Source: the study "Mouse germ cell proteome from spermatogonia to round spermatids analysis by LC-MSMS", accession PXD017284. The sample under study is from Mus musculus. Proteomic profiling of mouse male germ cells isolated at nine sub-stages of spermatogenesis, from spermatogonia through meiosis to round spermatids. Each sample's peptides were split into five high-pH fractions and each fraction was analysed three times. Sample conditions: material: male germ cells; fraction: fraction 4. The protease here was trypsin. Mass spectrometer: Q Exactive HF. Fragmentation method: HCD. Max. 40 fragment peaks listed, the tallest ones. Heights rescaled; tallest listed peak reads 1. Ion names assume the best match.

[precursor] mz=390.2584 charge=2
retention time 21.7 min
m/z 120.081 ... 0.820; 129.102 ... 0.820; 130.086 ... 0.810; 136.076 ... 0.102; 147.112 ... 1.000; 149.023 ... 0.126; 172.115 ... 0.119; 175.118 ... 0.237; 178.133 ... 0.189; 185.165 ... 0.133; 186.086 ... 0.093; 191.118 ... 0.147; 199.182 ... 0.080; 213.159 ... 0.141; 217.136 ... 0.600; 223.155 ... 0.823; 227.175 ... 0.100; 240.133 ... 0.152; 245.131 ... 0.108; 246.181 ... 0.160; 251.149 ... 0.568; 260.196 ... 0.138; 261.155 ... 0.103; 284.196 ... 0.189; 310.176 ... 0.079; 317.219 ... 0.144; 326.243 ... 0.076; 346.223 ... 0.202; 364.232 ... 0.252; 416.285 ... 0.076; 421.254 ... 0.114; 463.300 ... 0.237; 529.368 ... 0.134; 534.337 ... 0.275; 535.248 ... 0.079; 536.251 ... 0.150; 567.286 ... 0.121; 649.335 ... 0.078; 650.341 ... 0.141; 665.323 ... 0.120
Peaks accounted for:
147.112,y(1)
246.181,y(2)
317.219,y(3)
416.285,y(4)
529.368,y(5)
251.149,b(2)
364.232,b(3)
463.300,b(4)
534.337,b(5)
129.102,y(1)-H2O
130.086,y(1)-NH3
346.223,b(3)-H2O
223.155,a(2)
185.165,IV-CO internal
199.182,II-CO internal
213.159,IV internal
227.175,II internal
284.196,IVA internal
326.243,IIV internal
Peptide call: HIIVAVK (confidence 0.99)
Mods: none
Calculated monoisotopic mass: 778.5065 Da
Error: -5.5 ppm
Share of listed intensity explained: 62%
Protein match: Transketolase-like protein 1 (Tktl1, Q99MX0)
Neutral mass: 778.502 Da
Residues whose order the peaks leave open: H1-I2